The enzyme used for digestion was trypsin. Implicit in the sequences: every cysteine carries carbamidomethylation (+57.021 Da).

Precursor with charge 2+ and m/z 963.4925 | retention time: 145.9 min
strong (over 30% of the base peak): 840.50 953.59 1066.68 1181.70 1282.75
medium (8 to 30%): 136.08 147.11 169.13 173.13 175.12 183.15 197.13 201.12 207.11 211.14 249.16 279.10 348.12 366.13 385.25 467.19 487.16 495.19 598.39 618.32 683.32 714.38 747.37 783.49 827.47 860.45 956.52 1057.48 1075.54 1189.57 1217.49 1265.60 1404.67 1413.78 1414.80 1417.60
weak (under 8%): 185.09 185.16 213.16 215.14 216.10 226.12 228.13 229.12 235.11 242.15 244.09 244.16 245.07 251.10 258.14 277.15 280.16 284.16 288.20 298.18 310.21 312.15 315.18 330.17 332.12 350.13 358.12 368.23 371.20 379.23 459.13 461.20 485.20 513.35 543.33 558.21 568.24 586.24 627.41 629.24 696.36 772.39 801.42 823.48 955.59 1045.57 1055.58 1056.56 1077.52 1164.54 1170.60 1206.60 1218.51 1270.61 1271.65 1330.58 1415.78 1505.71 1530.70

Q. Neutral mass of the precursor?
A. 1924.970 Da [(m/z − 1.00728) × 2].

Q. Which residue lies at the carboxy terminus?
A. Arginine (R)

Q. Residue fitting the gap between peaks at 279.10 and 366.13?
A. The gap comes to 87.03. The residue that fits is serine (S), residue mass 87.03.

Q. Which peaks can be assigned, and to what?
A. y1 (175.12); y2 (288.20); y3 (385.25); y4 (513.35); y5 (627.41); y7 (783.49); y8 (840.50); y9 (953.59); y10 (1066.68); y11 (1181.70); y12 (1282.75); y13 (1413.78); b2 (279.10); b3 (366.13); y3-NH3 (368.23); y8-NH3 (823.48); b3-H2O (348.12); b4-H2O (495.19); a2 (251.10); int PL-CO (183.15); int DL-CO (201.12); int SF-CO (207.11); int PL (211.14); int IGG (228.13); int DL (229.12); int SF (235.11); int TDL-H2O (312.15); int TDL (330.17); int DSF-H2O (332.12); int DSF (350.13); Y immonium (136.08)

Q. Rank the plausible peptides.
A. YDSFMTDLIGGVNKPLR (confidence 99%)

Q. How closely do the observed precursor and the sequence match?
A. Using the theoretical m/z of 963.4931, one obtains an error of -0.6 ppm.

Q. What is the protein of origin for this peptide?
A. Cytochrome c oxidase subunit 2 (CO2, Q9MD49), residues 105 to 121 (shared; other genes: 1).

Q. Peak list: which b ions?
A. b2 and b3.